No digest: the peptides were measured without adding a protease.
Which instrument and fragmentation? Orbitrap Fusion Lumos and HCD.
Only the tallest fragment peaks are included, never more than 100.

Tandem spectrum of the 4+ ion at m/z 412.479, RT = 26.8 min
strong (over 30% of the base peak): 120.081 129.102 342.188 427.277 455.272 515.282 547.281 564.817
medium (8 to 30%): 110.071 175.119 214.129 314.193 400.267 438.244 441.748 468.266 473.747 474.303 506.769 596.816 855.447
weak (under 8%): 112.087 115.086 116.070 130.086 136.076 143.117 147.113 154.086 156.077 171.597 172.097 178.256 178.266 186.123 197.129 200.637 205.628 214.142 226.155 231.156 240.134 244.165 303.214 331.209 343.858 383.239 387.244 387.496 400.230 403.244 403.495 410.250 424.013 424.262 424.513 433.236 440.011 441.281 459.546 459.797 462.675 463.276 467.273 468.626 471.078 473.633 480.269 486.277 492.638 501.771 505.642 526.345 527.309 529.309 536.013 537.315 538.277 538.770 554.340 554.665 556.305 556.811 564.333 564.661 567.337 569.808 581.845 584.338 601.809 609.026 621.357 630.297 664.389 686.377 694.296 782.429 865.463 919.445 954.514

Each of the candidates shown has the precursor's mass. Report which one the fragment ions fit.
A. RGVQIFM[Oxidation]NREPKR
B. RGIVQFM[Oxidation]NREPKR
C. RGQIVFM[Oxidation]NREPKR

Candidate C. Matched fragment ions of the b and y series: 10 for A, 10 for B and 14 for C.

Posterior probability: 0.99
Fragment annotation: 112.087 [imm R-NH3], 120.081 [imm F], 171.597 [b(3)++], 175.119 [y(1)], 200.637 [y(3)++], 214.129 [b(2)], 226.155 [int(PK)], 303.214 [y(2)], 314.193 [a(3)], 342.188 [b(3)], 383.239 [y(3)-NH3], 400.230 [y(6)++], 400.267 [y(3)], 427.277 [a(4)], 438.244 [b(4)-NH3], 441.748 [y(7)-CH4SO++], 455.272 [b(4)], 473.747 [y(7)++], 515.282 [y(8)-CH4SO++], 526.345 [a(5)], 529.309 [y(4)], 537.315 [b(5)-NH3], 538.277 [y(8)-H2O++], 538.770 [y(8)-NH3++], 547.281 [y(8)++], 554.340 [b(5)], 564.817 [y(9)-CH4SO++], 596.816 [y(9)++], 782.429 [y(6)-NH3]